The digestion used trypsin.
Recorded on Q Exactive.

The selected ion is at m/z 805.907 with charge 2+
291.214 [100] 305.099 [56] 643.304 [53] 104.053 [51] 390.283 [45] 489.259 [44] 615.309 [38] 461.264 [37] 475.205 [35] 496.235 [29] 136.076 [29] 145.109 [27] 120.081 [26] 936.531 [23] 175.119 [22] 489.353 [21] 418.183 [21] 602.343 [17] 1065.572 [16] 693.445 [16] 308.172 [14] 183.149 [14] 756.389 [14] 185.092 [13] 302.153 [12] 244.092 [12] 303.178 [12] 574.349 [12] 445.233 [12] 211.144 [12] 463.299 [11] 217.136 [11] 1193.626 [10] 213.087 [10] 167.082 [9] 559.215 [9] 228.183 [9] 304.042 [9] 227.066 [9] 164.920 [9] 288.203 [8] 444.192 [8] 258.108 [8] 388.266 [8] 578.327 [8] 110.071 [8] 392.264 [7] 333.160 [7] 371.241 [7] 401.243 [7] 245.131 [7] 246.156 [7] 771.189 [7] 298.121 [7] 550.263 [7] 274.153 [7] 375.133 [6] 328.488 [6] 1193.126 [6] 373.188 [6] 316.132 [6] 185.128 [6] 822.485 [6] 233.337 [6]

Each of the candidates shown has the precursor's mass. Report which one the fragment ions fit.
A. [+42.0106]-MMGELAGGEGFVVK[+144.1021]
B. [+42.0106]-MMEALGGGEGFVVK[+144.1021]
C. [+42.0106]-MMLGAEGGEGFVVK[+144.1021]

Answer: C, [+42.0106]-MMLGAEGGEGFVVK[+144.1021]. Looking at matched b and y ions, we get 7 for A, 7 for B and 11 for C.

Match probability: 99%
Peak annotations:
y1: 291.21
y2: 390.28
y3: 489.35
y5: 693.45
y6: 822.49
y8: 936.53
y9: 1065.57
y11: 1193.63
b2: 305.10
b3: 418.18
b4: 475.21
internal-EGG: 244.09
internal-GAE: 258.11
internal-MLG: 302.15
internal-MLGA: 373.19
immonium M: 104.05
immonium F: 120.08
whole tag: 145.11